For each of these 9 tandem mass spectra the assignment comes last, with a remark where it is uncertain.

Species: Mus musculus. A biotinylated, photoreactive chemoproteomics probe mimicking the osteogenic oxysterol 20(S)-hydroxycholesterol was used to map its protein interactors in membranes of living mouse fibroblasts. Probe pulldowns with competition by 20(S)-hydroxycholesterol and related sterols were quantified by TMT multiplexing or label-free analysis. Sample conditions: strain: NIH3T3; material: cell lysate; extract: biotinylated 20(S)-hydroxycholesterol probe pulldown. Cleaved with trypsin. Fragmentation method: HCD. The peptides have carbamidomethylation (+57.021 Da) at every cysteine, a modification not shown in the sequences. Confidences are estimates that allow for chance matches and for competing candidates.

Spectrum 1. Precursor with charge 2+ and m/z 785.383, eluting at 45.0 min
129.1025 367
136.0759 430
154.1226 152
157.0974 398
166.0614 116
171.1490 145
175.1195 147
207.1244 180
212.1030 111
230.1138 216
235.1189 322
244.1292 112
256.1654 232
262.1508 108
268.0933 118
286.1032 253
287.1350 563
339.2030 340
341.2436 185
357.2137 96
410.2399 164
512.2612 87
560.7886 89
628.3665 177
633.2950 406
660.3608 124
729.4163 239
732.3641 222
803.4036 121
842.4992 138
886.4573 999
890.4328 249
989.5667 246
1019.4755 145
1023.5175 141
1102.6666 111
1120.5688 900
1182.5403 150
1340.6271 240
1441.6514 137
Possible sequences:
  [Carbamyl]-SVGYPHPEWIWR [85%]
  anything else [15%]
Molecular formula: C75H100N20O18
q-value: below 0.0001
Measured neutral mass: 1568.751 Da
Interpreted peaks: {"internal VG-CO": 129.10, "immonium Y": 136.08, "internal VG": 157.10, "y1": 175.12, "internal PH-CO": 207.12, "b2-H2O": 212.10, "b2": 230.11, "internal PH": 235.12, "b3": 287.14, "y7^2": 512.26, "y8^2": 560.79, "y4": 660.36, "y6": 886.46, "y7": 1023.52, "y8": 1120.57}

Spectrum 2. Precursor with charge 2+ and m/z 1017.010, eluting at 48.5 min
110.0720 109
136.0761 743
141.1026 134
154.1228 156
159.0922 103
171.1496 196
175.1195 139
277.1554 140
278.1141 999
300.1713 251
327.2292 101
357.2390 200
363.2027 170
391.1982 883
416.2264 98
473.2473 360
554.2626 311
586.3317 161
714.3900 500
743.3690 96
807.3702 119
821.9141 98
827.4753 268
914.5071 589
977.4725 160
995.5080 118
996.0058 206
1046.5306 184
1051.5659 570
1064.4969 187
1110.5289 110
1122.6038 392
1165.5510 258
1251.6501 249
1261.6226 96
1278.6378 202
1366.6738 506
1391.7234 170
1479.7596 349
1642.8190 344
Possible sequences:
  [Carbamyl]-AYLYLDEAHSIGALGPSGR [80%]
  anything else [20%]
Measured neutral mass: 2032.005 Da
Interpreted peaks: {"immonium H": 110.07, "immonium Y": 136.08, "y1": 175.12, "internal YL": 277.16, "b2": 278.11, "a3": 363.20, "b3": 391.20, "y4": 416.23, "y5": 473.25, "b4": 554.26, "y6": 586.33, "y8": 714.39, "y16^2": 821.91, "y9": 827.48, "y10": 914.51, "y11": 1051.57, "y12": 1122.60, "y13": 1251.65, "y14": 1366.67, "y15": 1479.76, "y16": 1642.82}

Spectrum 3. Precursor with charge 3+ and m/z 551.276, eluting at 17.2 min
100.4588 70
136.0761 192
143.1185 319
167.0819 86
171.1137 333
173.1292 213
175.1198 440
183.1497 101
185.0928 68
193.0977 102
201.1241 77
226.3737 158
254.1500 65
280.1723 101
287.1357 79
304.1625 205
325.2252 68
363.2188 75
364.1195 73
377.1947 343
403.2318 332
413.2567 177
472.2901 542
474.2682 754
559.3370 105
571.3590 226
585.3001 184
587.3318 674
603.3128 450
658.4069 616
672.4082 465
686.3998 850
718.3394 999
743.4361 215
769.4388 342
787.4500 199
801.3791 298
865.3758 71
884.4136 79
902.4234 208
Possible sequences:
  GYRPLVTM[Oxidation]DEAVER [99%]
Molecular formula: C70H114N20O24S
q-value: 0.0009
Measured neutral mass: 1650.806 Da
Interpreted peaks: {"immonium Y": 136.08, "internal AV-CO": 143.12, "internal AV": 171.11, "internal VT-CO": 173.13, "y1": 175.12, "a2": 193.10, "internal VT": 201.12, "y2-NH3": 287.14, "y2": 304.16, "internal TM[Oxidation]D": 364.12, "b3": 377.19, "y3": 403.23, "y4": 474.27, "a5": 559.34, "y5-H2O": 585.30, "b5": 587.33, "y5": 603.31, "a6": 658.41, "b6": 686.40, "y6": 718.34, "b7-H2O": 769.44, "b7": 787.45, "y7-CH4SO": 801.38, "y7": 865.38, "y8-CH4SO": 902.42}

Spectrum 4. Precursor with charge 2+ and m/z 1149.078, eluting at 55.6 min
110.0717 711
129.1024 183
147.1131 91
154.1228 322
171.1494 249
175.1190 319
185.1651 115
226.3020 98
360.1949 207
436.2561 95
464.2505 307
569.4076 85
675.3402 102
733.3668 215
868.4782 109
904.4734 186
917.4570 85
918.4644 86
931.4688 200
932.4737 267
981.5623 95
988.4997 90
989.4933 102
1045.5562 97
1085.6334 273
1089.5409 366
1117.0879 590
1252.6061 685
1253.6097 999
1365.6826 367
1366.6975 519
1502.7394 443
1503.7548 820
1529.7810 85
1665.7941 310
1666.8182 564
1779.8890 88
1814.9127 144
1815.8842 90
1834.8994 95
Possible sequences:
  LVM[Oxidation]ASLYHIYTALEEEIER at M+1 [99%]
Molecular formula: C103H162N24O33S
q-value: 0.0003
Measured neutral mass: 2296.141 Da (M+1 peak)
Interpreted peaks: {"immonium H": 110.07, "y1": 175.12, "a2": 185.17, "b3": 360.19, "y7": 917.46, "y7 M+1": 918.46, "b8": 931.47, "b8 M+1": 932.47, "y8": 988.50, "y9": 1089.54, "y10": 1252.61, "y10 M+1": 1253.61, "y11": 1365.68, "y11 M+1": 1366.70, "y12": 1502.74, "y12 M+1": 1503.75}

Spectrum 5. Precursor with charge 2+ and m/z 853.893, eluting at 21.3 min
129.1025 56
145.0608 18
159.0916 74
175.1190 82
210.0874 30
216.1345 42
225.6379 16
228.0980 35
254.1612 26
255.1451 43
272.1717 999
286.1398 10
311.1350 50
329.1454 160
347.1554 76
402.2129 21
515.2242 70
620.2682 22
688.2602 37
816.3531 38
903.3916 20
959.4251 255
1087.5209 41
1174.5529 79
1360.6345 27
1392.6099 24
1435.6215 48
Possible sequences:
  [Carbamyl]-TTTWSKPTMQDDPR [90%]
Molecular formula: C71H111N21O26S
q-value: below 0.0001
Measured neutral mass: 1705.771 Da
Interpreted peaks: {"b1": 145.06, "immonium W": 159.09, "y1": 175.12, "internal SK": 216.13, "b2-H2O": 228.10, "y2-H2O": 254.16, "y2-NH3": 255.15, "y2": 272.17, "b3-H2O": 329.15, "b3": 347.16, "internal WSK": 402.21, "b4-H2O": 515.22, "b5": 620.27, "internal PTMQDD": 688.26, "y8": 959.43, "y9": 1087.52, "y10": 1174.55, "y11": 1360.63, "b12": 1435.62}

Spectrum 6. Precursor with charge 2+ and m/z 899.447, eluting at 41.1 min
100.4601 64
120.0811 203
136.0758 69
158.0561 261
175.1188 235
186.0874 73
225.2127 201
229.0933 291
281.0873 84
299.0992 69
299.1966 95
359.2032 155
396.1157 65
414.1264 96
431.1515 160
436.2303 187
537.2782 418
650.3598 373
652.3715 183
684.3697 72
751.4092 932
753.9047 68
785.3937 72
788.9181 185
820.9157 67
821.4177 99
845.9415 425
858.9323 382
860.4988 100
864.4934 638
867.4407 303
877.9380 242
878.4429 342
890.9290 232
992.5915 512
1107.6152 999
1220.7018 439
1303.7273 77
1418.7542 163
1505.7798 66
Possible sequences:
  [Carbamyl]-NASDM[Oxidation]IDKLTLTFNR [85%]
  anything else [15%]
Molecular formula: C75H124N22O27S
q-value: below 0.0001
Measured neutral mass: 1796.879 Da
Interpreted peaks: {"immonium F": 120.08, "b1": 158.06, "y1": 175.12, "b2": 229.09, "b3-NH3": 299.10, "b4-NH3": 414.13, "b4": 431.15, "y3": 436.23, "y4": 537.28, "y5": 650.36, "y11-CH4SO^2": 652.37, "y11^2": 684.37, "y6": 751.41, "y13^2": 785.39, "y14-CH4SO^2": 788.92, "y14^2": 820.92, "y14^2 M+1": 821.42, "y7": 864.49, "parent-CH4SO^2": 867.44, "parent-NH3^2": 890.93, "y8": 992.59, "y9": 1107.62, "y10": 1220.70, "y12-CH4SO": 1418.75}

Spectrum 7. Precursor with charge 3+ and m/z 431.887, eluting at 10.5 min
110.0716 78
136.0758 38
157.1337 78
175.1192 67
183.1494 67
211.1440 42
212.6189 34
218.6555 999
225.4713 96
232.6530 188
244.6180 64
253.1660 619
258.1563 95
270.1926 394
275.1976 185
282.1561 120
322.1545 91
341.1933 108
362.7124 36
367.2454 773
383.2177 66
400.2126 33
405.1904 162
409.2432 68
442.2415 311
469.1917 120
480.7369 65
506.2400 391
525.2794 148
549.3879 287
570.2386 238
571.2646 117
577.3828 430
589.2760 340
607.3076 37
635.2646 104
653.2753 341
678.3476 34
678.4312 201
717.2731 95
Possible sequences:
  LRPPIM[Oxidation]TMM[Dioxidation]R [45%]
  LRPPIM[Oxidation]TM[Dioxidation]MR [45%]
Measured neutral mass: 1292.639 Da
Interpreted peaks under the best match: {"y1": 175.12, "b4^2": 232.65, "b2-NH3": 253.17, "b2": 270.19, "b6^2": 362.71, "b3": 367.25, "y3": 469.19, "a5": 549.39, "y4": 570.24, "b5": 577.38, "y5-CH4SO": 653.28, "y5": 717.27}

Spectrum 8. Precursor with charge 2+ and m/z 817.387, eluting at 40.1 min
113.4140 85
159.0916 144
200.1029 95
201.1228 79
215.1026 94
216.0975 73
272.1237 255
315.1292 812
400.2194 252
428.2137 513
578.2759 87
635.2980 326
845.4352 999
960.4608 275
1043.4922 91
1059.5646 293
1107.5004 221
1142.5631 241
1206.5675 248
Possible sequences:
  [Carbamyl]-GVDIVM[Oxidation]DPLGGSDTAK [85%]
  anything else [15%]
Molecular formula: C67H112N18O27S
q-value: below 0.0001
Measured neutral mass: 1632.759 Da
Interpreted peaks: {"b2": 200.10, "y2-NH3": 201.12, "internal VD": 215.10, "b3": 315.13, "a4": 400.22, "b4": 428.21, "y6": 578.28, "y7": 635.30, "y9": 845.44, "y10": 960.46, "y11-CH4SO": 1043.49, "y11": 1107.50, "y12-CH4SO": 1142.56, "y12": 1206.57}

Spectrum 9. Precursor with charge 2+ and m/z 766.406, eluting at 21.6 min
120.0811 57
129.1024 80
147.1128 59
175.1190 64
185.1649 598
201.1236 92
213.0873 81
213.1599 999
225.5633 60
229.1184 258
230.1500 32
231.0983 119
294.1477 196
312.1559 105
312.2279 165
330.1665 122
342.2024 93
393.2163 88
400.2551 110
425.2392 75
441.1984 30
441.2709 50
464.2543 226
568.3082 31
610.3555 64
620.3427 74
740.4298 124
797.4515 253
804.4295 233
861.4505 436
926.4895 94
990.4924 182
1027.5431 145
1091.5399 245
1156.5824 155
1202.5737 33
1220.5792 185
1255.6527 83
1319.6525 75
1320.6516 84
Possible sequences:
  VLVETEGP[Oxidation]AGVAVM[Oxidation]K [75%]
  anything else [25%]
Measured neutral mass: 1530.797 Da
Interpreted peaks: {"y1-H2O": 129.10, "y1": 147.11, "a2": 185.16, "internal VE-CO": 201.12, "internal ET-H2O": 213.09, "b2": 213.16, "internal VE": 229.12, "y2-CH4SO": 230.15, "internal ET": 231.10, "y2": 294.15, "internal VET-H2O": 312.16, "b3": 312.23, "internal VET": 330.17, "internal LVE": 342.20, "y3": 393.22, "y4-CH4SO": 400.26, "b4": 441.27, "y4": 464.25, "y6": 620.34, "y8-CH4SO": 740.43, "y9-CH4SO": 797.45, "y8": 804.43, "y9": 861.45, "y10-CH4SO": 926.49, "y10": 990.49, "y11-CH4SO": 1027.54, "y11": 1091.54, "y12-CH4SO": 1156.58, "y12-H2O": 1202.57, "y12": 1220.58, "y13-CH4SO": 1255.65, "y13": 1319.65, "y13 M+1": 1320.65}